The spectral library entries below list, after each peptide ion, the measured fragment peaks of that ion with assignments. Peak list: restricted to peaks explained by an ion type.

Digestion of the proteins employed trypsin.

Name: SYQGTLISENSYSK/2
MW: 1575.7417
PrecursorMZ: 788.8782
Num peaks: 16
129.102 60 y_1-H2O
130.086 12 y_1-NH3
136.076 55 Imm-Y
147.113 20 y_1
186.087 7 int. QG
202.082 13 int. NS
223.107 100 a_2
234.144 19 y_2
251.103 37 b_2
598.288 38 y_5
814.357 90 y_7
927.449 50 y_8
1040.539 18 y_9
1141.568 13 y_10
1180.566 16 b_11
1198.592 50 y_11
Probability correct: 99%

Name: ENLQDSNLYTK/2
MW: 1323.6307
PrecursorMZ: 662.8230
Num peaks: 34
101.071 22 Imm-Q
102.055 43 a_1
129.102 20 y_1-H2O
130.086 12 y_1-NH3
136.076 11 Imm-Y
147.113 35 y_1
200.139 15 int. NL-CO
202.083 4 int. SN
216.097 15 a_2
226.082 71 b_2-H2O
227.066 16 b_2-NH3
228.134 9 int. NL
230.149 11 y_2-H2O
242.150 21 int. LQ
244.093 100 b_2
248.160 57 y_2
265.117 4 int. YT
315.166 9 int. SNL
317.109 10 int. DSN
339.165 43 b_3-H2O
340.152 8 b_3-NH3
357.176 24 b_3
411.222 54 y_3
430.193 18 int. DSNL
524.308 17 y_4
638.351 15 y_5
725.380 38 y_6
822.393 9 y_7-H2O
840.409 83 y_7
896.407 7 b_8-H2O
950.451 12 y_8-H2O
951.443 46 y_8-NH3
968.467 37 y_8
1081.552 20 y_9
Probability correct: 99%

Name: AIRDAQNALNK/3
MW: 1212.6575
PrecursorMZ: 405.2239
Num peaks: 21
147.113 10 y_1
157.134 18 a_2
244.133 7 y_2-NH3
261.155 37 y_2
374.238 65 y_3
385.208 22 b_7^2
445.278 36 y_4
456.258 31 b_4
471.233 17 int. RDAQ
499.299 12 a_5
527.299 30 b_5
542.293 20 y_5-NH3
559.321 100 y_5
627.364 10 a_6
655.345 25 b_6
752.369 12 b_7-NH3
769.399 14 b_7
840.435 8 b_8
1012.529 31 y_9-NH3
1125.611 16 y_10-NH3
1142.621 7 y_10
Probability correct: 99%

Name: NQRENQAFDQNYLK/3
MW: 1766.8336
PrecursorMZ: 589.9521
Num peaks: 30
129.102 25 y_1-H2O
130.086 24 y_1-NH3
136.076 36 Imm-Y
147.113 32 y_1
226.082 25 b_2-NH3
243.109 19 b_2
244.093 18 int. EN
260.197 17 y_2
263.102 8 int. FD
358.134 16 int. DQN
399.210 8 b_3
423.260 23 y_3
511.223 6 b_4-NH3
521.201 18 int. DQNY
528.252 21 b_4
537.304 19 y_4
625.265 8 b_5-NH3
642.295 52 b_5
648.335 21 y_5-NH3
665.362 35 y_5
742.359 9 a_6
753.331 21 b_6-NH3
770.350 31 b_6
780.389 68 y_6
813.398 18 a_7
824.366 8 b_7-NH3
841.387 35 b_7
927.457 100 y_7
988.465 6 b_8
998.497 33 y_8
Probability correct: 99%

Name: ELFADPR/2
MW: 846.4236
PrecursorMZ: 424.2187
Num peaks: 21
70.065 13 Imm-P
84.044 6 Imm-E-H2O
86.096 25 Imm-L/I
88.039 2 Imm-D
102.055 4 a_1
112.087 1 Imm-R-NH3
120.081 60 Imm-F
175.119 10 y_1
191.118 4 int. FA-CO
215.139 24 a_2
219.113 4 int. FA
225.123 4 b_2-H2O
243.134 4 b_2
254.161 2 y_2-H2O
255.144 4 y_2-NH3
272.171 100 y_2
334.140 4 int. FAD
372.191 3 b_3-H2O
387.197 2 y_3
458.235 4 y_4
605.302 4 y_5
Probability correct: 99%

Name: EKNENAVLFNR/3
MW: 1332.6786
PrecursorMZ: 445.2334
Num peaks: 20
102.055 12 a_1
120.081 29 Imm-F
143.118 6 int. AV-CO
158.093 7 y_1-NH3
171.113 6 int. AV
175.119 26 y_1
226.083 3 int. NE-H2O
240.134 9 b_2-H2O
244.093 3 int. NE
258.146 6 b_2
272.135 14 y_2-NH3
289.162 10 y_2
419.203 3 y_3-NH3
436.231 53 y_3
532.289 6 y_4-NH3
549.314 100 y_4
615.268 3 b_5
648.389 17 y_5
668.298 10 b_6-H2O
686.305 6 b_6
Probability correct: 99%